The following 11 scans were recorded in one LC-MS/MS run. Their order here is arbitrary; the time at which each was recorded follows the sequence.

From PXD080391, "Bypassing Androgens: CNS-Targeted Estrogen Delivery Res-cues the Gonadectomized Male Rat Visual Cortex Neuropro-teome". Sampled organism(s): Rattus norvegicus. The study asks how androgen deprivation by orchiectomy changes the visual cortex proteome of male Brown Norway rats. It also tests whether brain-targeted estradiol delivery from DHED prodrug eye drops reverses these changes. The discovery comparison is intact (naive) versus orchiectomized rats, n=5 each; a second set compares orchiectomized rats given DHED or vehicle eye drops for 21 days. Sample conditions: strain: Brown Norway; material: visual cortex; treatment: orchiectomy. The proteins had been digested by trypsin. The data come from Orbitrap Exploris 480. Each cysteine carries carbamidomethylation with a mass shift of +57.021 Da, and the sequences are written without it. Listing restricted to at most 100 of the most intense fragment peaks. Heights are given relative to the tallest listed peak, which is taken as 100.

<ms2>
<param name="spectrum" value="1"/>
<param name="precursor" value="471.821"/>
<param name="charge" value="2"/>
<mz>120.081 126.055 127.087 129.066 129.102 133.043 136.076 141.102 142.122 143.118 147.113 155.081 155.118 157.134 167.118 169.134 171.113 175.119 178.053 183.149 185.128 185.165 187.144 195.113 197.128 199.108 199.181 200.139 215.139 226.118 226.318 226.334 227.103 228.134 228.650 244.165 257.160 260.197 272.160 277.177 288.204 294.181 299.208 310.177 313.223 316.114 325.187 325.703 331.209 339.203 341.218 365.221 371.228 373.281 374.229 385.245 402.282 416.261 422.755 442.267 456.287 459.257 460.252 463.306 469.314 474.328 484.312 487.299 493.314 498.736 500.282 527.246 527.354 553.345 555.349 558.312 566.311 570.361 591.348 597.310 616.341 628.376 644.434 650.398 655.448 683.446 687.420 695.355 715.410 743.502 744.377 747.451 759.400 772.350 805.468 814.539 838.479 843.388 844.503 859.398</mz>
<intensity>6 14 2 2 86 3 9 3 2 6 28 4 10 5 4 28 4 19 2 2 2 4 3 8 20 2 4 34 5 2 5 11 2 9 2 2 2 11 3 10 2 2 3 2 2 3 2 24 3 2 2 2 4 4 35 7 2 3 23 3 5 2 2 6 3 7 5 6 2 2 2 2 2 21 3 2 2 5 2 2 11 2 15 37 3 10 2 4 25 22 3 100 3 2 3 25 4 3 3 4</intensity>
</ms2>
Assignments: 147.113 (y1), 260.197 (y2), 373.281 (y3), 474.328 (y4), 644.434 (y6), 743.502 (y7), 814.539 (y8), 200.139 (b2), 299.208 (b3), 469.314 (b5), 570.361 (b6), 683.446 (b7), 129.102 (y1-H2O), 339.203 (b4-NH3), 655.448 (a7), 463.306 (precursor-NH3(2+)), 228.134 (internal AVG), 272.160 (internal GIT), 341.218 (internal AVGI), 371.228 (internal VGIT), 385.245 (internal GITL)
Putative IDs:
- KAVGITLIK | 0.99
Another precursor seems to contribute: LTQACMEGHDFHEGVR, 4+, precursor 472.46. Ions: 175.119 (y1), 215.139 (b2), 331.209 (y3), 460.252 (y4), 597.310 (y5), 744.377 (y6)
Eluted at 36.3 min

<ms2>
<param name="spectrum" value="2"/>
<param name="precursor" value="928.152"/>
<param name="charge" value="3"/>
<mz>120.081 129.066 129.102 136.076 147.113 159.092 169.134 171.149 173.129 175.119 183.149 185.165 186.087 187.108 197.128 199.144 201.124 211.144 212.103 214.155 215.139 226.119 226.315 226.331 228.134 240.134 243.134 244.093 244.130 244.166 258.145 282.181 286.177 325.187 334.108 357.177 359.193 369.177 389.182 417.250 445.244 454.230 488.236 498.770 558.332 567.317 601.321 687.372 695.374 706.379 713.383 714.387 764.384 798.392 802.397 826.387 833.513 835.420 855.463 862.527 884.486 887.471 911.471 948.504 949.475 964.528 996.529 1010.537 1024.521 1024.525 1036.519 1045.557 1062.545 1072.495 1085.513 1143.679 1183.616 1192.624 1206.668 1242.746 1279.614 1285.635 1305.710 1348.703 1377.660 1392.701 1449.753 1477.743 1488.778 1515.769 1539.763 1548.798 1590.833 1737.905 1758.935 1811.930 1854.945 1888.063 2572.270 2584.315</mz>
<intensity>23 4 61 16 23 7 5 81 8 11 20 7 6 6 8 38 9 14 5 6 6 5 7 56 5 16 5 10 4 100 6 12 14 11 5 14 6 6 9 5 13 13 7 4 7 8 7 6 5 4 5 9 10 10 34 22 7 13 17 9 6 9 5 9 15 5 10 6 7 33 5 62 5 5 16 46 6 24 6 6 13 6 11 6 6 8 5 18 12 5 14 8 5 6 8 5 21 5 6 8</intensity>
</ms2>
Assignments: 147.113 (y1), 244.166 (y2), 359.193 (y3), 488.236 (y4), 601.321 (y5), 764.384 (y6), 835.420 (y7), 948.504 (y8), 1045.557 (y9), 1192.624 (y10), 1305.710 (y11), 1548.798 (y13), 1758.935 (y15), 1183.616 (y20(2+)), 2584.315 (y22), 199.144 (b2), 286.177 (b3), 887.471 (b8), 1024.525 (b9), 1348.703 (b12), 1477.743 (b13), 1590.833 (b14), 1737.905 (b15), 129.102 (y1-H2O), 996.529 (y17-NH3(2+)), 171.149 (a2), 1449.753 (a13), 183.149 (internal PL-CO), 187.108 (internal VS), 211.144 (internal PL), 215.139 (internal EL-CO), 228.134 (internal NL), 243.134 (internal EL), 244.093 (internal NE), 244.130 (internal DK), 282.181 (internal PLA), 325.187 (internal PLN), 334.108 (internal SMD), 357.177 (internal LNE), 445.244 (internal PLAY), 454.230 (internal PLNE), 558.332 (internal PLAYI), 567.317 (internal PLNEL), 687.372 (internal PLAYIE), 714.387 (internal PLNELF), 120.081 (imm(F)), 136.076 (imm(Y))
Putative IDs:
- VVSMDKNLHPLNELFPLAYIEDPK | 0.99
Eluted at 88.4 min

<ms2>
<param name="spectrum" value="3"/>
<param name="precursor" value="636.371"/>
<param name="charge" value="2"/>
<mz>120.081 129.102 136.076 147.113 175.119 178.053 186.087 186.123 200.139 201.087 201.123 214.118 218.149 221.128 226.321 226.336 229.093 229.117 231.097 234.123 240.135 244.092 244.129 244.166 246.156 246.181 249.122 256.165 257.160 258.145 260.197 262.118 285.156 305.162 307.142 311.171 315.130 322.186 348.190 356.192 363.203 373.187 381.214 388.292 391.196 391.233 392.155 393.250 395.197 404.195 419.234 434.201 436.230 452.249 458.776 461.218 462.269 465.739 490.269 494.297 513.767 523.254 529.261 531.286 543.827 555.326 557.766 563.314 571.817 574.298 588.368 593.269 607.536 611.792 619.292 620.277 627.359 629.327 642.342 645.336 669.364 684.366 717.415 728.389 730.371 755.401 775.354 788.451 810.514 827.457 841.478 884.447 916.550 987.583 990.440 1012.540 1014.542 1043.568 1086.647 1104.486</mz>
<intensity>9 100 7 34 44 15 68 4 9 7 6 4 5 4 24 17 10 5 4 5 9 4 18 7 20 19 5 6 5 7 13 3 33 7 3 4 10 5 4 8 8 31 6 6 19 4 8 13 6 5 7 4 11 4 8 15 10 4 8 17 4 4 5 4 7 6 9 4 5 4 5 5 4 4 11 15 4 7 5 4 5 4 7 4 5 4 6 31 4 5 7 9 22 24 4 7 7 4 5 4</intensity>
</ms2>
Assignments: 147.113 (y1), 260.197 (y2), 388.292 (y3), 588.368 (y5), 717.415 (y6), 788.451 (y7), 916.550 (y8), 458.776 (y8(2+)), 987.583 (y9), 494.297 (y9(2+)), 1086.647 (y10), 543.827 (y10(2+)), 186.087 (b2), 285.156 (b3), 356.192 (b4), 555.326 (b6), 684.366 (b7), 755.401 (b8), 884.447 (b9), 1012.540 (b10), 563.314 (b11(2+)), 129.102 (y1-H2O), 257.160 (a3), 627.359 (precursor-H2O(2+))
Putative IDs:
- ANVAKAEAEKIK | 0.99
Eluted at 18.8 min

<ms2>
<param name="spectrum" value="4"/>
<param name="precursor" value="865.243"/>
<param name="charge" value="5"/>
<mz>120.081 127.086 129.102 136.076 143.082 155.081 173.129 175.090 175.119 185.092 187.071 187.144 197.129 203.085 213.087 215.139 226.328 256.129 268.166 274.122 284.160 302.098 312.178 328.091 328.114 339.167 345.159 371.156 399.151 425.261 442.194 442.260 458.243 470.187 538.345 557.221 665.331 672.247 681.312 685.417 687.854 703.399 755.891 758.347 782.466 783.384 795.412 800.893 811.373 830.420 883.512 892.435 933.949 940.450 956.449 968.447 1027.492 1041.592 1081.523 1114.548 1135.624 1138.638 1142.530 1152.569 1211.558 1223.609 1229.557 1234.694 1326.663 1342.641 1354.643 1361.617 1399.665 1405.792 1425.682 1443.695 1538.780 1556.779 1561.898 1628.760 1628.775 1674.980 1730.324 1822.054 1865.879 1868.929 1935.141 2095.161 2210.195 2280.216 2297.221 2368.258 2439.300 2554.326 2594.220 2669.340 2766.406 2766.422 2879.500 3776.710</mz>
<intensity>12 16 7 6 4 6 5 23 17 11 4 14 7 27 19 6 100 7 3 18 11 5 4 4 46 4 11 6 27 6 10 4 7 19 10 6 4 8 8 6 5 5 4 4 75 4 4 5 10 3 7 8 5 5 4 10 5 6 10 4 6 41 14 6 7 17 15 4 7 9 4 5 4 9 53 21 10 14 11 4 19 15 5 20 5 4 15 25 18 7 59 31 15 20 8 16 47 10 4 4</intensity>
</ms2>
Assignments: 175.119 (y1), 312.178 (y2), 425.261 (y3), 538.345 (y4), 685.417 (y5), 782.466 (y6), 883.512 (y7), 442.260 (y7(2+)), 1041.592 (y9), 1138.638 (y10), 1405.792 (y13), 703.399 (y13(2+)), 1561.898 (y14), 1674.980 (y15), 1822.054 (y16), 1935.141 (y17), 2095.161 (y18), 2210.195 (y19), 2297.221 (y20), 2368.258 (y21), 2439.300 (y22), 2554.326 (y23), 2669.340 (y24), 2766.406 (y25), 2879.500 (y26), 203.085 (b2), 274.122 (b3), 345.159 (b4), 458.243 (b5), 811.373 (b8), 1142.530 (b11), 1229.557 (b12), 1342.641 (b13), 1443.695 (b14), 1556.779 (b15), 1234.694 (y11-NH3), 1211.558 (b12-H2O), 1425.682 (b14-H2O), 1538.780 (b15-H2O), 1865.879 (b18-H2O), 175.090 (a2), 783.384 (a8), 127.086 (internal PG-CO), 143.082 (internal AA), 155.081 (internal PG), 185.092 (internal PD-CO), 187.071 (internal DA), 187.144 (internal LT-CO), 197.129 (internal LT-H2O), 213.087 (internal PD), 215.139 (internal LT), 256.129 (internal PGT), 268.166 (internal PGL), 302.098 (internal DDA), 328.114 (internal PDD), 399.151 (internal PDDA), 470.187 (internal PDDAA), 557.221 (internal PDDAAS), 120.081 (imm(F)), 136.076 (imm(Y))
Putative IDs:
- AMAALTDHPYASLTLPDDAASDCLFLRPGLPGTTPFLLHR | 0.99
Eluted at 95.0 min

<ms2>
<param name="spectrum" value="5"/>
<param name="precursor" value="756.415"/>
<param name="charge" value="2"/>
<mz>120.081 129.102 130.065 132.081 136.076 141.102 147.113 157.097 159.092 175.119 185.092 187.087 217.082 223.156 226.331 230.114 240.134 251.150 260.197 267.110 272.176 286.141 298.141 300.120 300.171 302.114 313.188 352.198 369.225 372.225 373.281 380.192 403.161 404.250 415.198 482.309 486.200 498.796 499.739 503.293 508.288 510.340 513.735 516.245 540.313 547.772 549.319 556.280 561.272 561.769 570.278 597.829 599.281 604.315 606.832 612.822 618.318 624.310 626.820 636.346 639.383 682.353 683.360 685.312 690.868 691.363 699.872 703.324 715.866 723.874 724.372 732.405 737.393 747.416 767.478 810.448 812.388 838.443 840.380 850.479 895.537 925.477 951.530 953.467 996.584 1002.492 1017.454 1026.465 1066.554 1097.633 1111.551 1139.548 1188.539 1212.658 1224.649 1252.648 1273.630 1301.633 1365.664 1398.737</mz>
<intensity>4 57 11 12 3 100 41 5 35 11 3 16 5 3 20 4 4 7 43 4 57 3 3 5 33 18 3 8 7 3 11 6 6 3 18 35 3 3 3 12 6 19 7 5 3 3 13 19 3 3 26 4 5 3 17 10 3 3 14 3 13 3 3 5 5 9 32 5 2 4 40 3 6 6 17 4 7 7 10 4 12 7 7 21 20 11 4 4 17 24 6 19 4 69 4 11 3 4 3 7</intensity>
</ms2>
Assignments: 147.113 (y1), 260.197 (y2), 373.281 (y3), 510.340 (y4), 639.383 (y5), 767.478 (y6), 895.537 (y7), 996.584 (y8), 498.796 (y8(2+)), 1097.633 (y9), 549.319 (y9(2+)), 1212.658 (y10), 606.832 (y10(2+)), 1398.737 (y11), 699.872 (y11(2+)), 300.171 (b2), 415.198 (b3), 516.245 (b4), 1002.492 (b8), 1139.548 (b9), 570.278 (b9(2+)), 626.820 (b10(2+)), 683.360 (b11(2+)), 129.102 (y1-H2O), 540.313 (y9-H2O(2+)), 597.829 (y10-H2O(2+)), 690.868 (y11-H2O(2+)), 691.363 (y11-NH3(2+)), 599.281 (b5-H2O), 561.272 (b9-H2O(2+)), 561.769 (b9-NH3(2+)), 272.176 (a2), 1111.551 (a9), 747.416 (precursor-H2O(2+)), 217.082 (internal DT), 223.156 (internal HI-CO), 230.114 (internal TQ), 251.150 (internal HI), 267.110 (internal EH), 302.114 (internal WD), 380.192 (internal EHI), 403.161 (internal WDT), 508.288 (internal KEHI), 159.092 (imm(W))
Putative IDs:
- IWDTTQKEHILK | 0.99
Eluted at 37.9 min

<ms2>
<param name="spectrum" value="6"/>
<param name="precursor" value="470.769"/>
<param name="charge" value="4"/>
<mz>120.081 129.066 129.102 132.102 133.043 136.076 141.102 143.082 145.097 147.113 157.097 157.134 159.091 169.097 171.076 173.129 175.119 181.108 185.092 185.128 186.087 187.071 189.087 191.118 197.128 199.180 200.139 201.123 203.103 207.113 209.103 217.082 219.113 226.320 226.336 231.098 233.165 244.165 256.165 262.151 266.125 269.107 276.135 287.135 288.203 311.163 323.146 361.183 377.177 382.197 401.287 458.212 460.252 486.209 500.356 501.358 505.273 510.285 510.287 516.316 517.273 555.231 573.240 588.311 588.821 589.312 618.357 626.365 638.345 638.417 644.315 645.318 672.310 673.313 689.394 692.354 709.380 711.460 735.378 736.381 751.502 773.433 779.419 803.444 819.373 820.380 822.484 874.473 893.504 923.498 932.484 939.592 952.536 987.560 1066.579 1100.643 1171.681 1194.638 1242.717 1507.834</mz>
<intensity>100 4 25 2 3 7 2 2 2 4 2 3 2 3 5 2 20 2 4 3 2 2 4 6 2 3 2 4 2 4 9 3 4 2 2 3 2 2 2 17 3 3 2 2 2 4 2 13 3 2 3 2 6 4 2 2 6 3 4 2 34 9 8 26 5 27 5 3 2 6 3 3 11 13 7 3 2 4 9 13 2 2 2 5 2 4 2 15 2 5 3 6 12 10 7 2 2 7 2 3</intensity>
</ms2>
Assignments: 175.119 (y1), 262.151 (y2), 377.177 (y3), 505.273 (y4), 169.097 (y4(3+)), 618.357 (y5), 689.394 (y6), 874.473 (y8), 987.560 (y9), 1100.643 (y10), 1171.681 (y11), 1242.717 (y12), 1507.834 (y14), 510.285 (b4), 638.345 (b5), 709.380 (b6), 893.504 (b8), 311.163 (b5-NH3(2+)), 692.354 (b6-NH3), 382.197 (b7-NH3(2+))
Putative IDs:
- KLMHQAALLGQALKDSR | 0.99
Eluted at 44.9 min

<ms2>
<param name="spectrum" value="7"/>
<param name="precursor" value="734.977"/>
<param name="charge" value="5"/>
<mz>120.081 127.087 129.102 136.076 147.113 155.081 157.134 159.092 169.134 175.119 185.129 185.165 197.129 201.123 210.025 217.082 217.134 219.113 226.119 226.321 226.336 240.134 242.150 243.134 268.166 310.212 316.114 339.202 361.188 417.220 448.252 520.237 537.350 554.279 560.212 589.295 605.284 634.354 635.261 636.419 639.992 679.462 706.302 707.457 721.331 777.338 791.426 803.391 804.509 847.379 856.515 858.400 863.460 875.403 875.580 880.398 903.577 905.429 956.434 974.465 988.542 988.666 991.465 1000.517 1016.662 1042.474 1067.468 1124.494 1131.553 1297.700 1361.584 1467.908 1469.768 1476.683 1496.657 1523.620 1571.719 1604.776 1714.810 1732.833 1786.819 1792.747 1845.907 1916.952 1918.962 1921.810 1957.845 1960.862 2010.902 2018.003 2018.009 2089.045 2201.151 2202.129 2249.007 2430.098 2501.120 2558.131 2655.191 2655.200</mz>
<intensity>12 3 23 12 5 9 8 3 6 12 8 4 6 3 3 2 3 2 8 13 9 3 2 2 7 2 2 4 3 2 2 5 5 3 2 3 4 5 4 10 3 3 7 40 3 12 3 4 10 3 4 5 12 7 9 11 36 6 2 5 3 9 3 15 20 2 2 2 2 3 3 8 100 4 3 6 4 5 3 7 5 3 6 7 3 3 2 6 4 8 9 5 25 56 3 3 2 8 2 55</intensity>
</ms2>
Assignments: 175.119 (y1), 448.252 (y4), 634.354 (y6), 863.460 (y8), 1000.517 (y9), 1131.553 (y10), 1571.719 (y14), 1786.819 (y16), 2010.902 (y18), 2430.098 (y21), 2501.120 (y22), 2558.131 (y23), 2655.200 (y24), 537.350 (b5), 636.419 (b6), 707.457 (b7), 804.509 (b8), 903.577 (b9), 1016.662 (b10), 2249.007 (y20-H2O), 679.462 (a7), 875.580 (a9), 988.666 (a10), 226.119 (internal PGA), 268.166 (internal PGI), 310.212 (internal PVL), 339.202 (internal LPGA), 136.076 (imm(Y))
Putative IDs:
- RPGIIVAPVLPGAYQQSHSQGYGYMHQTSVSSVR | 0.99
Another precursor seems to contribute: LATALQKLEEAEKAADESER, 3+, precursor 734.71. Ions: 185.129 (b2), 520.237 (y4), 635.261 (y5), 706.302 (y6), 777.338 (y7), 905.429 (y8), 1297.700 (b12), 1476.683 (y13), 1604.776 (y14), 1732.833 (y15), 1845.907 (y16), 1916.952 (y17), 2018.003 (y18), 2089.045 (y19)
Eluted at 61.4 min

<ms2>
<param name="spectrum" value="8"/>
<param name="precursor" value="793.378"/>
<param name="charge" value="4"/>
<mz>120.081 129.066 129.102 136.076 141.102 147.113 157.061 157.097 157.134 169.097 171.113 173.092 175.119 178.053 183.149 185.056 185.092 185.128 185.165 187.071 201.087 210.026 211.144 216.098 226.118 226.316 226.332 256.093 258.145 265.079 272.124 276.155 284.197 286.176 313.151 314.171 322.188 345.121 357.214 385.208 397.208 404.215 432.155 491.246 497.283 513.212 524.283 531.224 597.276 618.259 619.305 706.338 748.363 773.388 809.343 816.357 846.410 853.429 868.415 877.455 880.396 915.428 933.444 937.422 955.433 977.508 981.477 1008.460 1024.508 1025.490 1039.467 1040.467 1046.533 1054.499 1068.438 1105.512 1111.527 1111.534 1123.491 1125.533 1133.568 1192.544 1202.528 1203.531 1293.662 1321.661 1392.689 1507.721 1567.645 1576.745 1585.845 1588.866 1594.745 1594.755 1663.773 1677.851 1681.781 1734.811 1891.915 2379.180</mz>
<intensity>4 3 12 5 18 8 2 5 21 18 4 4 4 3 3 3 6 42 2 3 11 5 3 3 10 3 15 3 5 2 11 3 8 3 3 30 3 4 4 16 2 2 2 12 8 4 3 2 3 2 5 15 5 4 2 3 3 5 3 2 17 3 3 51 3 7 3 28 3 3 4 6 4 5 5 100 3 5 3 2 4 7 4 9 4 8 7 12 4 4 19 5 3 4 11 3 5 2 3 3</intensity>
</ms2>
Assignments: 147.113 (y1), 276.155 (y2), 404.215 (y3), 491.246 (y4), 619.305 (y5), 706.338 (y6), 880.396 (y8), 937.422 (y9), 1008.460 (y10), 1105.512 (y11), 1192.544 (y12), 185.128 (b2), 314.171 (b3), 385.208 (b4), 816.357 (b8), 915.428 (b9), 748.363 (b15(2+)), 853.429 (b17(2+)), 1891.915 (b19), 129.102 (y1-H2O), 258.145 (y2-H2O), 157.134 (a2), 286.176 (a3), 357.214 (a4), 129.066 (internal AG), 141.102 (internal AP-CO), 157.097 (internal VG), 169.097 (internal AP), 173.092 (internal AE-CO), 183.149 (internal PI-CO), 185.092 (internal PS), 187.071 (internal AD), 201.087 (internal AE), 211.144 (internal PI), 216.098 (internal SQ), 226.118 (internal PAG), 272.124 (internal AEA), 313.151 (internal SPAG), 345.121 (internal PSC), 397.208 (internal PIAD), 432.155 (internal PSCS), 531.224 (internal PSCSV), 618.259 (internal PSCSVS)
Putative IDs:
- LAEAPSCSVSISHVGPIADSSPAGSSSQSQEK | 0.99
Eluted at 55.1 min

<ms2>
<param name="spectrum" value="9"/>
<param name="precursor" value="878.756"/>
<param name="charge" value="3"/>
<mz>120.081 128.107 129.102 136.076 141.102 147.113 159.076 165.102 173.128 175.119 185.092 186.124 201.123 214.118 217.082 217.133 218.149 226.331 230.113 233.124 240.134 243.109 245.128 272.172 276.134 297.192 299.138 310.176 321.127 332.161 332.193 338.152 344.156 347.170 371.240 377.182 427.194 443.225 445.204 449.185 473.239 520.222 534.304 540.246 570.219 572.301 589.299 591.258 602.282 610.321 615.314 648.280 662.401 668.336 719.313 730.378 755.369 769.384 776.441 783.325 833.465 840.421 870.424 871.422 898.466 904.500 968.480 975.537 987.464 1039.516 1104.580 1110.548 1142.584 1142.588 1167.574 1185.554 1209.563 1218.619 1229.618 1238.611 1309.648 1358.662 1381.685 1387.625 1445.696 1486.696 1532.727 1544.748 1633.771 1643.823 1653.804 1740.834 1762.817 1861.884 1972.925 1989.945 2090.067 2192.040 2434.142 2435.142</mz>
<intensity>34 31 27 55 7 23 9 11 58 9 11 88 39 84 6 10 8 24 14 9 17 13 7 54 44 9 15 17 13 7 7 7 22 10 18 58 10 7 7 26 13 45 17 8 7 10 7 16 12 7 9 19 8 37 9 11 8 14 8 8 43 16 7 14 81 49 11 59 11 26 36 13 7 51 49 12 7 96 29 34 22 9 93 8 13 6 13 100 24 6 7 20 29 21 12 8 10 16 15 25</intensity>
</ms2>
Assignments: 147.113 (y1), 310.176 (y2), 473.239 (y3), 602.282 (y4), 730.378 (y5), 898.466 (y7), 1142.588 (y9), 1229.618 (y10), 615.314 (y10(2+)), 1358.662 (y11), 1445.696 (y12), 1532.727 (y13), 1633.771 (y14), 1762.817 (y15), 1861.884 (y16), 1989.945 (y17), 2192.040 (y19), 2434.142 (y22), 201.123 (b2), 443.225 (b5), 129.102 (y1-H2O), 1972.925 (y17-NH3), 240.134 (b3-H2O), 755.369 (b8-H2O), 1387.625 (b14-H2O), 173.128 (a2), 243.109 (internal GGQ), 297.192 (internal PAK), 332.161 (internal SPF), 344.156 (internal TGGQ), 589.299 (internal PAKEY), 120.081 (imm(F)), 136.076 (imm(Y)), 2435.142 (y22 13C)
Putative IDs:
- VTGGQTTQVETSSESPFPAKEYYK | 0.99
Eluted at 51.0 min

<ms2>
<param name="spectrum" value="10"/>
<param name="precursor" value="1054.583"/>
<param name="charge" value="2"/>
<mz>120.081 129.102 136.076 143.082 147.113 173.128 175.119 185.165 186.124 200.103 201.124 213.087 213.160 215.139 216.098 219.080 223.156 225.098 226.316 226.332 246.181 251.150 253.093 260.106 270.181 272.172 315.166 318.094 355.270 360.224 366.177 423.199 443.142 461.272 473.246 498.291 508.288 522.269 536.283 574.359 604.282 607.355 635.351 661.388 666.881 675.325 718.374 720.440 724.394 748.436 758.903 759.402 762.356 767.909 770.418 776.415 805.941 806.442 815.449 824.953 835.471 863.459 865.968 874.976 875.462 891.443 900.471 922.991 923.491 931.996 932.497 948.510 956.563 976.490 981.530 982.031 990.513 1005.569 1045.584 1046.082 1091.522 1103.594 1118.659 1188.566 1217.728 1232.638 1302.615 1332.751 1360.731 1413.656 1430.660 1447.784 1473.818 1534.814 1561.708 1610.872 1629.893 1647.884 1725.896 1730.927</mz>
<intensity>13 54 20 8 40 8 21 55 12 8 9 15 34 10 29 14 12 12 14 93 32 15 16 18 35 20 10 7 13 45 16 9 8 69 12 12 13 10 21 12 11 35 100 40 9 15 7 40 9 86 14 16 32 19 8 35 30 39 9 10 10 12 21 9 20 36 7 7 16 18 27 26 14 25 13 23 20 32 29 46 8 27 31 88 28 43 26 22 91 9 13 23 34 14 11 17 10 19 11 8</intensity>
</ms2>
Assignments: 147.113 (y1), 246.181 (y2), 360.224 (y3), 461.272 (y4), 574.359 (y5), 661.388 (y6), 776.415 (y7), 891.443 (y8), 990.513 (y9), 1103.594 (y10), 1232.638 (y11), 1360.731 (y12), 1473.818 (y13), 1610.872 (y14), 805.941 (y14(2+)), 1725.896 (y15), 863.459 (y15(2+)), 948.510 (y17(2+)), 213.160 (b2), 270.181 (b3), 498.291 (b5), 635.351 (b6), 748.436 (b7), 1005.569 (b9), 1118.659 (b10), 1217.728 (b11), 1332.751 (b12), 666.881 (b12(2+)), 1447.784 (b13), 724.394 (b13(2+)), 1534.814 (b14), 767.909 (b14(2+)), 1647.884 (b15), 874.976 (b16(2+)), 931.996 (b17(2+)), 981.530 (b18(2+)), 129.102 (y1-H2O), 758.903 (b14-H2O(2+)), 1629.893 (b15-H2O), 815.449 (b15-H2O(2+)), 1730.927 (b16-H2O), 865.968 (b16-H2O(2+)), 922.991 (b17-H2O(2+)), 923.491 (b17-NH3(2+)), 185.165 (a2), 607.355 (a6), 720.440 (a7), 1045.584 (precursor-H2O(2+)), 173.128 (internal SI-CO), 201.124 (internal SI), 215.139 (internal IT), 216.098 (internal TN), 223.156 (internal HI-CO), 225.098 (internal DH-CO), 251.150 (internal HI), 253.093 (internal DH), 315.166 (internal TNV), 318.094 (internal DDS), 366.177 (internal IDH), 423.199 (internal GIDH), 508.288 (internal HIKE), 759.402 (b14-H2O(2+) 13C), 806.442 (y14(2+) 13C), 932.497 (b17(2+) 13C), 982.031 (b18(2+) 13C), 1046.082 (precursor-H2O(2+) 13C)
Putative IDs:
- VIGIDHIKELVDDSITNVK | 0.99
Another precursor seems to contribute: SMMQSLSQNPDLAAQMQNPDTLSAMSNPR, 3+, precursor 1055.15. Ions: 175.119 (y1), 219.080 (b2), 272.172 (y2), 473.246 (y4), 675.325 (y6), 762.356 (y7), 976.490 (y9), 1091.522 (y10), 1188.566 (y11), 1302.615 (y12), 1561.708 (y14)
Eluted at 81.1 min

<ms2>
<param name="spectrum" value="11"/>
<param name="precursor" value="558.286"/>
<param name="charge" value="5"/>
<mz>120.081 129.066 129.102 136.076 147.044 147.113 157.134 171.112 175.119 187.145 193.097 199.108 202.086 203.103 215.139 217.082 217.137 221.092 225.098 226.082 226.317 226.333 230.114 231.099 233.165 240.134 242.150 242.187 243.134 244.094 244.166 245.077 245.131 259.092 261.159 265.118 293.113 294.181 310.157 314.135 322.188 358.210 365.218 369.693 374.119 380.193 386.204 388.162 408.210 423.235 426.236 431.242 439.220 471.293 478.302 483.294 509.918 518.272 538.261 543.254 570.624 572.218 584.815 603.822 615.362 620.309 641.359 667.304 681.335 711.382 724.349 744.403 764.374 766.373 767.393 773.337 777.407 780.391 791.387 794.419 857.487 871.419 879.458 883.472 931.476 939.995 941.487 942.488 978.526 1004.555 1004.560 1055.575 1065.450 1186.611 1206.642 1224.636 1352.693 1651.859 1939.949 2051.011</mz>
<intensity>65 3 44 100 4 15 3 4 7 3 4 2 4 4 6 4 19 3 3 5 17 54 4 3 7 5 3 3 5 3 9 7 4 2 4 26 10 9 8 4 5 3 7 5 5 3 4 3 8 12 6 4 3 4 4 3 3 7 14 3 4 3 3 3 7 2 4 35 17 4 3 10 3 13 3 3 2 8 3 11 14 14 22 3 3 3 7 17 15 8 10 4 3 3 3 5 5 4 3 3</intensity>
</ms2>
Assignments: 175.119 (y1), 322.188 (y2), 423.235 (y3), 538.261 (y4), 667.304 (y5), 780.391 (y6), 791.387 (y13(2+)), 408.210 (b3), 310.157 (b5(2+)), 766.373 (b6), 879.458 (b7), 978.526 (b8), 1206.642 (b10), 603.822 (b10(2+)), 1651.859 (b14), 939.995 (b16(2+)), 767.393 (b13-NH3(2+)), 931.476 (b16-NH3(2+)), 120.081 (imm(F))
Putative IDs:
- NRHPNFLVVEKDTTINEIEDTFR | 0.99
Another precursor seems to contribute: LKTQPTDEEMLFIYSHFK, 4+, precursor 557.53. Ions: 147.113 (y1), 242.187 (b2), 294.181 (y2), 431.242 (y3), 471.293 (b4), 518.272 (y4), 681.335 (y5), 794.419 (y6), 941.487 (y7)
Eluted at 74.3 min